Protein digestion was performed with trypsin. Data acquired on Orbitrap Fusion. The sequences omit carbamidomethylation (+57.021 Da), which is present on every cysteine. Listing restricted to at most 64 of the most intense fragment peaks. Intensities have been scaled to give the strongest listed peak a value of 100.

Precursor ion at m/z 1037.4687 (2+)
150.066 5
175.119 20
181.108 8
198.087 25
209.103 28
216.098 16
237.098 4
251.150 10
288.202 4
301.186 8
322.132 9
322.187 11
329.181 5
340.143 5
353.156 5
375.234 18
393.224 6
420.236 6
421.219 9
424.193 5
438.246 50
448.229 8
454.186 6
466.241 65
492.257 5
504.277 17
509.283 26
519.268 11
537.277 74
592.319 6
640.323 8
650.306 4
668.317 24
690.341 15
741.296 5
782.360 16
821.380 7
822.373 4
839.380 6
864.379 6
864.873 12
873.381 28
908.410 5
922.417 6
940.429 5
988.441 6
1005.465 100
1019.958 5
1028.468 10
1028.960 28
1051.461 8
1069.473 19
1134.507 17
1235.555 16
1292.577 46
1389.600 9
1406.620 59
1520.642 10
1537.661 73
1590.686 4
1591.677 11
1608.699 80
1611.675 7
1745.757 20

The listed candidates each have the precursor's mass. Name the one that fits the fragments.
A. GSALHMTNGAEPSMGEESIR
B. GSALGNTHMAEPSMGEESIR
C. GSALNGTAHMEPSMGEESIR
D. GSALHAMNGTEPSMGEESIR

D.

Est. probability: 99%
Fragment annotation: y(9) at 1005.465, y(15) at 1608.699, b(6) at 537.277, y(14) at 1537.661, b(5) at 466.241, y(13) at 1406.620, a(5) at 438.246, y(12) at 1292.577, int. HA at 209.103, y(16)++ at 873.381, precursor-NH3++ at 1028.960, a(6) at 509.283, b(3)-H2O at 198.087, b(7) at 668.317, y(16) at 1745.757, y(1) at 175.119, b(11) at 1069.473, y(3) at 375.234, y(4) at 504.277, y(10) at 1134.507, b(3) at 216.098, b(8) at 782.360, y(11) at 1235.555, y(6) at 690.341, y(16)-NH3++ at 864.873, y(15)-NH3 at 1591.677, b(6)-H2O at 519.268, int. ALH at 322.187, precursor-H2O++ at 1028.468, int. LH at 251.150, y(14)-NH3 at 1520.642, y(13)-NH3 at 1389.600, b(11)-H2O at 1051.461, a(7) at 640.323, b(5)-H2O at 448.229, a(4) at 301.186, int. HA-CO at 181.108, y(7) at 821.380, y(9)-NH3 at 988.441, int. ALHA at 393.224, y(16)-H2O++ at 864.379, b(10)-H2O at 922.417, int. HAMN at 454.186, b(9) at 839.380, int. HAM at 340.143, b(4) at 329.181, b(10) at 940.429, y(8) at 908.410, y(2) at 288.202, y(15)-H2O at 1590.686, b(7)-H2O at 650.306